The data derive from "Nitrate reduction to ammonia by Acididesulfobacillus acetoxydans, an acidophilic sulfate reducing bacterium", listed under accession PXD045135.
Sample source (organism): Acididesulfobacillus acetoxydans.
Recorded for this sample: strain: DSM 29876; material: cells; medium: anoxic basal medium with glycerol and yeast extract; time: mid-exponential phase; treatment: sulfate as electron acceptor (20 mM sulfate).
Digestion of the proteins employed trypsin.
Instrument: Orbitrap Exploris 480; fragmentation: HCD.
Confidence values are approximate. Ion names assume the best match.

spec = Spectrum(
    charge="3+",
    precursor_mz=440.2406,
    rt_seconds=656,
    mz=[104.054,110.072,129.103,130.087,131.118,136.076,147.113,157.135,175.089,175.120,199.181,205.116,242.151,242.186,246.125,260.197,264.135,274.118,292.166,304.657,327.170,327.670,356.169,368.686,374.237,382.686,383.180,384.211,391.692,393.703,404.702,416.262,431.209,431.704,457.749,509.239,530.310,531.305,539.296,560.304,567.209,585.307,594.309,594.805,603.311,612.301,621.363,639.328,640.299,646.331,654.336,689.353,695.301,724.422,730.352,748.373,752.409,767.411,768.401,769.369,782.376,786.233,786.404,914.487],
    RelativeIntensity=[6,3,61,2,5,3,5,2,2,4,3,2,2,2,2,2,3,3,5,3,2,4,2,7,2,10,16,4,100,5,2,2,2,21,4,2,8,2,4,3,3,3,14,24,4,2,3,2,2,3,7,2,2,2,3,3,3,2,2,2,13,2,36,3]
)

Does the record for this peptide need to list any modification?
Negative.

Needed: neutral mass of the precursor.
M = (m/z − 1.00728) × 3 = 1317.700 Da.

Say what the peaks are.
{"147.11": "y1 +K", "260.20": "y2 +L", "374.24": "y3 +N", "560.30": "y5 +GE", "689.35": "y6 +E", "786.40": "y7 +P", "393.70": "y7^2+", "914.49": "y8 +K", "457.75": "y8^2+", "603.31": "y10^2+ +QY", "242.15": "b2 +IQ", "129.10": "y1-H2O", "130.09": "y1-NH3", "242.19": "y2-H2O", "768.40": "y7-H2O", "769.37": "y7-NH3", "594.31": "y10-H2O^2+", "594.81": "y10-NH3^2+", "136.08": "imm. Y"}

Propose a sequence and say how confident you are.
IQYKPEGENLK
Confidence in the match: 0.99
Lower-ranked matches: none

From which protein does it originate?
CRISPR-associated protein APE2256 (DEACI_0431, A0A8S0WQR9), residues 342 to 352.

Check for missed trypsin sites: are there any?
None present.

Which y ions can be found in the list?
y1, y2, y3, y5, y6, y7, y8 and y10.

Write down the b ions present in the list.
b2.